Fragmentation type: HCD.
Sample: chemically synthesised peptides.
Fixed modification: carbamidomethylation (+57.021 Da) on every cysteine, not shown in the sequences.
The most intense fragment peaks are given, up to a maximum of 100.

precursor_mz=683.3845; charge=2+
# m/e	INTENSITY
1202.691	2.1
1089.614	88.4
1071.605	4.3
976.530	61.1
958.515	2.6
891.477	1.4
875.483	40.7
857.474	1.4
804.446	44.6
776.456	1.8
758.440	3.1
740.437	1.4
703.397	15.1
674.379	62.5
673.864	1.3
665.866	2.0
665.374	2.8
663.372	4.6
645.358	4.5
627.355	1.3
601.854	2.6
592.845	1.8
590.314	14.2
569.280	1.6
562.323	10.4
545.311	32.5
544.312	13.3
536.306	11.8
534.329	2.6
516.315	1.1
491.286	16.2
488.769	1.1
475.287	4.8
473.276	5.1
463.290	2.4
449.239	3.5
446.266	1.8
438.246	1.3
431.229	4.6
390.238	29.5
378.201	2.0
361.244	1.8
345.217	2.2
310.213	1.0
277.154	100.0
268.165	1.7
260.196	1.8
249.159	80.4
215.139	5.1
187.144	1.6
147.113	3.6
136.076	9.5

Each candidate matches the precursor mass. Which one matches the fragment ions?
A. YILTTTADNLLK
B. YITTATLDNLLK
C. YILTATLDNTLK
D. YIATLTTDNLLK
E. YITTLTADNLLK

Best fit: C

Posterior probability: 0.99
Peak assignments: 136.076 is Imm-Y | 147.113 is y1 | 187.144 is int. LT-CO | 215.139 is int. LT | 249.159 is a2 | 260.196 is y2 | 277.154 is b2 | 361.244 is y3 | 390.238 is b3 | 438.246 is y8++ | 463.290 is a4 | 473.276 is b4-H2O | 475.287 is y4 | 488.769 is y9++ | 491.286 is b4 | 534.329 is a5 | 536.306 is y10-H2O++ | 544.312 is b5-H2O | 545.311 is y10++ | 562.323 is b5 | 590.314 is y5 | 592.845 is y11-H2O++ | 601.854 is y11++ | 645.358 is b6-H2O | 663.372 is b6 | 674.379 is parent-H2O++ | 703.397 is y6 | 758.440 is b7-H2O | 776.456 is b7 | 804.446 is y7 | 857.474 is y8-H2O | 875.483 is y8 | 891.477 is b8 | 958.515 is y9-H2O | 976.530 is y9 | 1071.605 is y10-H2O | 1089.614 is y10 | 1202.691 is y11